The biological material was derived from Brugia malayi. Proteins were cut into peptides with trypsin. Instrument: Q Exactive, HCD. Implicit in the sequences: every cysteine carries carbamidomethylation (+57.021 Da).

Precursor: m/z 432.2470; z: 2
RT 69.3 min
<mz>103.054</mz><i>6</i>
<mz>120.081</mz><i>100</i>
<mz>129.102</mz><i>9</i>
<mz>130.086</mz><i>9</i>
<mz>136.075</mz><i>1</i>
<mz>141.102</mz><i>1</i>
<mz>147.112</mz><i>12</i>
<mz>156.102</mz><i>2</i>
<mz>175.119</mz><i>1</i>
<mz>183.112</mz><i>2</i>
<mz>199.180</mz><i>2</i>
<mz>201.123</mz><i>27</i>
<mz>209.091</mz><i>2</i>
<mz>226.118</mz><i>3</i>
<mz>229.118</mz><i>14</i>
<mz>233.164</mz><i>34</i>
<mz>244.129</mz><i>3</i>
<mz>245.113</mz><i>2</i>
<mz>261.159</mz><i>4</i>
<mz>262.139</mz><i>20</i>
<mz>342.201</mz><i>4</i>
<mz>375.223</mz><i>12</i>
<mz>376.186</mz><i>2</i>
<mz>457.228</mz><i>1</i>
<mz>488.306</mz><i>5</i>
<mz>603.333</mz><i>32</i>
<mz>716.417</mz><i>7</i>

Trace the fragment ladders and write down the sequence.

With a charge of 2+, the precursor at m/z 432.2470 amounts to 862.479 Da as a neutral molecule.

y series, read from the C-terminus, starting from water plus a proton (19.018):
y1 147.112: +128.094 = K
y2 262.139: +115.027 = D
y3 375.223: +113.084 = L/I
y4 488.306: +113.083 = L/I
y5 603.333: +115.027 = D
y6 716.417: +113.084 = L/I
Beyond the last y ion, up to the whole peptide (MH+): 147.07 = F

From the N-terminus, the b series, with one proton (1.007) as its origin:
b2 261.159: +260.152 = possibly F + L/I
b3 376.186: +115.027 = D

The peptide comes out as FIDILDK, calculated mass 862.480 Da. Telling L from I takes more than these masses.

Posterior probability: 99%
Assignments: imm. F (120.081), y1-H2O (129.102), y1-NH3 (130.086), y1 (147.112), int. ID-CO (201.123), int. ID (229.118), a2 (233.164), y2-H2O (244.129), y2-NH3 (245.113), b2 (261.159), y2 (262.139), int. IDI (342.201), y3 (375.223), b3 (376.186), int. DILD (457.228), y4 (488.306), y5 (603.333), y6 (716.417)